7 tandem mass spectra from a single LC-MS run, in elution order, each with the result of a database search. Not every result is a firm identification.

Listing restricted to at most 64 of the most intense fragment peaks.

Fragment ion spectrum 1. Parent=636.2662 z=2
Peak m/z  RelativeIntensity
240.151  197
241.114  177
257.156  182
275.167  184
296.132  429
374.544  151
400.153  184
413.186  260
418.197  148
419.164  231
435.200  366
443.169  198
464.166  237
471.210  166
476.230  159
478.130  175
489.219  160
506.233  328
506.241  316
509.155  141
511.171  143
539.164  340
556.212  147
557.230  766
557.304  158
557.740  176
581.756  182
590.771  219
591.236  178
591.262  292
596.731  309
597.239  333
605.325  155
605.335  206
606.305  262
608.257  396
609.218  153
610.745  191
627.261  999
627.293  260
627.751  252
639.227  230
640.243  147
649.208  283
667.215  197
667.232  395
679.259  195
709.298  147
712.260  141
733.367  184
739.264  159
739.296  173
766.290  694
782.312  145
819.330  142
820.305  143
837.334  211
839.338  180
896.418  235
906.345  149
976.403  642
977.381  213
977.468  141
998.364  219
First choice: GTHY(ph)QVAC(cam)QK (prob. 99%)
Bonds covered: 7 of 9
What each peak is:
- 275.17: y2 +QK
- 435.20: y3 +C(cam)
- 506.24: y4 +A
- 733.37: y6 +QV
- 976.40: y7 +Y(ph)
- 557.23: y8 2+ +H
- 296.13: b3 +GTH
- 539.16: b4 +Y(ph)
- 667.23: b5 +Q
- 766.29: b6 +V
- 837.33: b7 +A
- 419.16: b7 2+
- 489.22: y4-NH3
- 649.21: b5-H2O
- 819.33: b7-H2O
- 820.31: b7-NH3
- 511.17: a4
- 639.23: a5
- 627.26: p-H2O 2+
- 627.75: p-NH3 2+
- 509.16: int. HY(ph)Q

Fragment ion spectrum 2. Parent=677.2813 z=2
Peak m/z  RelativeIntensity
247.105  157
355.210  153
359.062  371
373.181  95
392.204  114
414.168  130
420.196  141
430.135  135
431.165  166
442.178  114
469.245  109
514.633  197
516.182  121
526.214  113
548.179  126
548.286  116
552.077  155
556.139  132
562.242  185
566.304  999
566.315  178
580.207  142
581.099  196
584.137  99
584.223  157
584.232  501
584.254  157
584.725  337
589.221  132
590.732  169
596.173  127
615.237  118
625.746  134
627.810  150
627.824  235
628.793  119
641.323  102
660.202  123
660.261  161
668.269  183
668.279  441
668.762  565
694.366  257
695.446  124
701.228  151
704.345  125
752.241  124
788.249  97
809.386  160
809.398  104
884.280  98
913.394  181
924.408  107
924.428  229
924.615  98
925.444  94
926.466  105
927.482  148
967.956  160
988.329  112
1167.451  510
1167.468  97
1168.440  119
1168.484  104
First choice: SVY(ph)DDQPNAHK (prob. 99%)
Bonds covered: 7 of 10
What each peak is:
- 355.21: y3 +AHK
- 469.25: y4 +N
- 566.30: y5 +P
- 694.37: y6 +Q
- 809.39: y7 +D
- 924.41: y8 +D
- 1167.45: y9 +Y(ph)
- 584.22: y9 2+
- 430.14: b3 +SVY(ph)
- 660.20: b5 +DD
- 788.25: b6 +Q
- 668.27: p-H2O 2+
- 668.76: p-NH3 2+
- 420.20: int. PNAH

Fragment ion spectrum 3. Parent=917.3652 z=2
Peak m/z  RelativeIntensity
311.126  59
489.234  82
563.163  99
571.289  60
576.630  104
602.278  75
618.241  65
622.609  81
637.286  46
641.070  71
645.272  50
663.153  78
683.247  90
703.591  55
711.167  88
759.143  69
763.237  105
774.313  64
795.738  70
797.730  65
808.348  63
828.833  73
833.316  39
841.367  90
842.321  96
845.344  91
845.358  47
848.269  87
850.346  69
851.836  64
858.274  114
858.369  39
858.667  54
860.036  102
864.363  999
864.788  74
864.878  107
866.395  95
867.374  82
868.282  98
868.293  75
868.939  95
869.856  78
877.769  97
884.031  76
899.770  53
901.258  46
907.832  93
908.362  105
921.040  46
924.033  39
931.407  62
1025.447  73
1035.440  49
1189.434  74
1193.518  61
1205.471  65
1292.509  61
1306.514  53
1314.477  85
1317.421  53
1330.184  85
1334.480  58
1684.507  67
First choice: NEEKEEDDAENY(ph)RL (prob. 60%)
What each peak is:
- 645.27: y4
- 774.31: y5 +E
- 845.36: y6 +A
- 1189.43: b10
- 851.84: y13-NH3 2+
- 908.36: p-H2O 2+

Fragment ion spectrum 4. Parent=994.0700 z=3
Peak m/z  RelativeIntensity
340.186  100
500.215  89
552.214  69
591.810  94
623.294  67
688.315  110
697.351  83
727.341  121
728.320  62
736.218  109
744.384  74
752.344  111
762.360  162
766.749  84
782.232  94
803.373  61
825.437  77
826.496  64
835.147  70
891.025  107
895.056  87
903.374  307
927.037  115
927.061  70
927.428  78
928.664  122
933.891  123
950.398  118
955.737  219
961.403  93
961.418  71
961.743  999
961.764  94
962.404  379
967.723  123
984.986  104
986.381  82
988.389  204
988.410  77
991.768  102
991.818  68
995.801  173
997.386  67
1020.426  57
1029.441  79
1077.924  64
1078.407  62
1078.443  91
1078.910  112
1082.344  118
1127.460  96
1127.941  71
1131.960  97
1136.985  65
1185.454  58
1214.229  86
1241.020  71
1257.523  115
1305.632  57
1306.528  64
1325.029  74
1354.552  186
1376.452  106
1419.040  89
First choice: DSAPELNVS(ph)S(ph)SETEEDKEEAKPDGEK (prob. 20%); or DSAPELNVS(ph)SS(ph)ETEEDKEEAKPDGEK (prob. 20%); or DSAPELNVSS(ph)S(ph)ETEEDKEEAKPDGEK (prob. 15%); or DSAPELNVS(ph)SSET(ph)EEDKEEAKPDGEK (prob. 10%)
The doubt is over which residue is modified.
What each peak is, assuming the first:
- 744.38: y7
- 623.29: y11 2+
- 752.34: y13 2+ +EE
- 1077.92: y18 2+
- 1127.46: y19 2+ +V
- 1241.02: y21 2+ +LN
- 1376.45: b12
- 1078.44: y19-H3PO4 2+
- 961.40: p-H3PO4 3+
- 988.39: p-NH3 3+

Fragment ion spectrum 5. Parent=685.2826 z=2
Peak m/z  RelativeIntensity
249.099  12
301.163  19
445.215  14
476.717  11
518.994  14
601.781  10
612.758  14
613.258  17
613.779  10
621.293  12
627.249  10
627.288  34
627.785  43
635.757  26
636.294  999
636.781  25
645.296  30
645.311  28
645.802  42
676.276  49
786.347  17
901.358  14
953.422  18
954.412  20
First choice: SSFFSDRGS(ph)GSR (prob. 55%); or SSFFSDRGSGS(ph)R (prob. 25%); or S(ph)SFFSDRGSGSR (prob. 5%)
The doubt is over which residue is modified.
What each peak is, assuming the first:
- 901.36: y8
- 301.16: y3-H2O
- 445.22: y5-H3PO4
- 953.42: b9-H3PO4
- 636.29: p-H3PO4 2+
- 676.28: p-H2O 2+

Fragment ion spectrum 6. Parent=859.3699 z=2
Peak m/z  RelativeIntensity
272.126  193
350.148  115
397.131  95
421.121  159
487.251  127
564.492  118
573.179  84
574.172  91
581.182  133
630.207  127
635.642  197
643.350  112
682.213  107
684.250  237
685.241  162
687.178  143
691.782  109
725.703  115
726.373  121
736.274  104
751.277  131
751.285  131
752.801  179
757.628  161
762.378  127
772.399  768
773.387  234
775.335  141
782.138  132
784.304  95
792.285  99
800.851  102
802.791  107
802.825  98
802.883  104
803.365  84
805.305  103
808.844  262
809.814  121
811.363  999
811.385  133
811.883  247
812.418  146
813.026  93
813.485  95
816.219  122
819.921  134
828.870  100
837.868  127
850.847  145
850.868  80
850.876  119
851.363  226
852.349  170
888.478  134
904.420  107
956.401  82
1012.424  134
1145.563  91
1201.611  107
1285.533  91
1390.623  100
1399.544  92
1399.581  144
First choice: TPMY(ph)GSQTPLQDGSR (prob. 90%)
Bonds covered: 5 of 14
What each peak is:
- 772.40: y7
- 1145.56: y11
- 808.84: y14 2+ +PMY(ph)
- 573.18: b4
- 630.21: b5 +G
- 1399.54: b12
- 850.85: p-NH3 2+

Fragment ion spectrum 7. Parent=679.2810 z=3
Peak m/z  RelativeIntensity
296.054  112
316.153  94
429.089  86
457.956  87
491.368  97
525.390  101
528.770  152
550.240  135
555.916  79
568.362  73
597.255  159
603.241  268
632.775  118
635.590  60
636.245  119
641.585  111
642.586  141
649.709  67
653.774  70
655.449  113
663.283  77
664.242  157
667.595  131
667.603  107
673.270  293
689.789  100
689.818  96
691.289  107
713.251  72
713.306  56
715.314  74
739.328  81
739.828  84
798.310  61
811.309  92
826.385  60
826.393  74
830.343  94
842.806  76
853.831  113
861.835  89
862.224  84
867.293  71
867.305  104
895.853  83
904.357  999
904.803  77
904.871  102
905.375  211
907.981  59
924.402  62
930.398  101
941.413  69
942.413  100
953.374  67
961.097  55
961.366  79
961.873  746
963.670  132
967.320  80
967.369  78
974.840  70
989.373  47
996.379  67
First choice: LDSY(ph)VNADHDLYC(cam)NTR (prob. 98%)
Bonds covered: 11 of 15
What each peak is:
- 550.24: y4
- 713.31: y5 +Y
- 826.39: y6 +L
- 941.41: y7 +D
- 597.26: y9 2+ +DH
- 632.78: y10 2+ +A
- 689.79: y11 2+ +N
- 739.33: y12 2+ +V
- 904.36: y14 2+ +SY(ph)
- 603.24: y14 3+
- 961.87: y15 2+ +D
- 641.59: y15 3+
- 316.15: b3 +LDS
- 924.40: y7-NH3
- 895.85: y14-NH3 2+
- 953.37: y15-NH3 2+
- 673.27: p-H2O 3+
- 739.83: y12 2+ 13C

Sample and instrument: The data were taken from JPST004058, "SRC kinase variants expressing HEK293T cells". Origin (species): Homo sapiens. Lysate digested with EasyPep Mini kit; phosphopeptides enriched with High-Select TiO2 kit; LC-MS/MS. Experimental condition: strain: HEK293T; material: cell lysate; extract: TiO2 phosphopeptide enrichment. Digestion was done with trypsin.